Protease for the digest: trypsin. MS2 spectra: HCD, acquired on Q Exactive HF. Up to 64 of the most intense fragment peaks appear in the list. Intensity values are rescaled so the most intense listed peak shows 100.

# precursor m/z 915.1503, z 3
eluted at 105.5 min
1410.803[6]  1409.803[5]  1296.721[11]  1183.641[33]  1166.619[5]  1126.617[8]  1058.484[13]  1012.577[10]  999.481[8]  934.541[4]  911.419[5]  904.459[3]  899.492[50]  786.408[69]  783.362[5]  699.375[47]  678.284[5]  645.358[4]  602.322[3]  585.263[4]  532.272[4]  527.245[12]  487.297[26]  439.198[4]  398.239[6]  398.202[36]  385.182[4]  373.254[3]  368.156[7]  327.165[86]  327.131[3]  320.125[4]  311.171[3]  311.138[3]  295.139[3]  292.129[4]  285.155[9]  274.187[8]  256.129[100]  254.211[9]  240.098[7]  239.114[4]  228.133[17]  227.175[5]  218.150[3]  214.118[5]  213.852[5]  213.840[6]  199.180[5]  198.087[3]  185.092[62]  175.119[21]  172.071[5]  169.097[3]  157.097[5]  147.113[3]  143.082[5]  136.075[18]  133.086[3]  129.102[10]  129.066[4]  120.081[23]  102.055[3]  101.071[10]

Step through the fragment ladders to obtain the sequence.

For precursor m/z 915.1503 and charge 3+: neutral mass 2742.429 Da.

Here is the y series, read from the C-terminus and starting from water plus a proton (19.018):
y1 175.119: +156.101 = R
y2 274.187: +99.068 = V
y3 373.254: +99.067 = V
y4 487.297: +114.043 = N
y5 602.322: +115.025 = D
y6 699.375: +97.053 = P
y7 786.408: +87.033 = S
y8 899.492: +113.084 = L/I
y9 1012.577: +113.085 = L/I
y10 1126.617: +114.040 = N
y11 1183.641: +57.024 = G
y12 1296.721: +113.080 = L/I
y13 1409.803: +113.082 = L/I
From the final y ion to the full peptide (MH+): 1333.63 = a stretch that the mass alone does not identify

b series, N-terminal residue first, counted from a proton (1.007):
b2 185.092: +184.085 = perhaps P + S (order unknown)
b3 256.129: +71.037 = A
b4 327.165: +71.036 = A
b5 398.202: +71.037 = A
b6 527.245: +129.043 = E
b8 783.362: +256.117 = maybe Q + Q
b9 911.419: +128.057 = Q
b10 1058.484: +147.065 = F

Joining the ladders at b 1058.484 and y 1409.803: 276.16 = perhaps L/I + Y (order unknown)

Reading, N- to C-terminus: [gap 184.085]AAAE[gap 256.117]QF[gap 276.16]LLGNLLSPDNVVR (unresolved stretches are given as masses). L is written for L/I.

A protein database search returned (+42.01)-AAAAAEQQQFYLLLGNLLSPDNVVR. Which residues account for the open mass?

- (+42.01)-AA: calculated 184.085, observed 184.085
- QQ: calculated 256.117, observed 256.117
- YL: calculated 276.147, observed 276.16
The peptide's calculated mass is 2742.434 Da.

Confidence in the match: near certain
Fragment assignments:
101.07 immonium Q
102.06 immonium E
120.08 immonium F
136.08 immonium Y
143.08 internal AA
157.10 a2
172.07 internal GN
175.12 y1
185.09 b2
199.18 internal LL-CO
214.12 internal NV
227.18 internal LL
228.13 a3
256.13 b3
274.19 y2
285.16 internal LGN
311.14 internal FY
327.13 internal PDN
327.17 b4
373.25 y3
385.18 internal QQQ
398.20 b5
398.24 internal LLGN
439.20 internal QFY
487.30 y4
527.25 b6
602.32 y5
699.38 y6
783.36 b8
786.41 y7
899.49 y8
911.42 b9
1012.58 y9
1058.48 b10
1126.62 y10
1166.62 y11-NH3
1183.64 y11
1296.72 y12
1409.80 y13
1410.80 y13 M+1